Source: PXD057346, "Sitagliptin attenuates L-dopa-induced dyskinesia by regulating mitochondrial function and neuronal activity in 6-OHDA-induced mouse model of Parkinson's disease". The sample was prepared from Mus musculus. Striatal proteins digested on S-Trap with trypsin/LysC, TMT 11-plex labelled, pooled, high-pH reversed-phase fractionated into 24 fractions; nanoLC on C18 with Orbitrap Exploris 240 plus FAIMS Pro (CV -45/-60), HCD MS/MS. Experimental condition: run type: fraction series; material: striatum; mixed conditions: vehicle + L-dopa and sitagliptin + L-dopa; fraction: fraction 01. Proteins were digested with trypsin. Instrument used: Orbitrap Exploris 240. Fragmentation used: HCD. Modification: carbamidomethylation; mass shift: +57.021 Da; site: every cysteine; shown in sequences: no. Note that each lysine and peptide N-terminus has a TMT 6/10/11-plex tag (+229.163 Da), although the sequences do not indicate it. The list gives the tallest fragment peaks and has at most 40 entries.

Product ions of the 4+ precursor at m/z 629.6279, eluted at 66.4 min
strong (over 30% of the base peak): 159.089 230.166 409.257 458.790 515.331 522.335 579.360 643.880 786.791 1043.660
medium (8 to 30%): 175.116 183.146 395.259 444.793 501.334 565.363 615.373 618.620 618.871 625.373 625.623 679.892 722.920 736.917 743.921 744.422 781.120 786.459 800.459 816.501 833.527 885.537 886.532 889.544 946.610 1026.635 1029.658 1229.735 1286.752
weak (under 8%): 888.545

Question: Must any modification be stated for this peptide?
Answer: None to report.

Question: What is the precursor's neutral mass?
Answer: By the relation M = (m/z − 1.00728) × 4, M is 2514.482 Da.

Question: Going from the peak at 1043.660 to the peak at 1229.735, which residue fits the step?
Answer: Delta = 186.075; match: tryptophan (W) (residue mass 186.079).

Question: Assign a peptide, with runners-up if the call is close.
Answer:
* TKEVLQEWPLTTVKR (prob. 0.99)

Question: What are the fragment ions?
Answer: 175.116 = y1, 833.527 = y5, 946.610 = y6, 1043.660 = y7, 522.335 = y7 2+, 1229.735 = y8, 615.373 = y8 2+, 679.892 = y9 2+, 743.921 = y10 2+, 800.459 = y11 2+, 409.257 = b3 2+, 458.790 = b4 2+, 1029.658 = b5, 515.331 = b5 2+, 579.360 = b6 2+, 1286.752 = b7, 643.880 = b7 2+, 736.917 = b8 2+, 816.501 = y5-NH3, 1026.635 = y7-NH3, 625.373 = prec-NH3 4+, 159.089 = imm(W), 230.166 = cleaved tag, 625.623 = prec-NH3 4+ M+1, 744.422 = y10 2+ M+1

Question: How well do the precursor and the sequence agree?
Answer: Referenced to the computed m/z of 629.6358, the error is -12.6 ppm.

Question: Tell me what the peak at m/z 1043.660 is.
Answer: m/z 1043.660 corresponds to y7, i.e. the last 7 residues (PLTTVKR), charge 1+.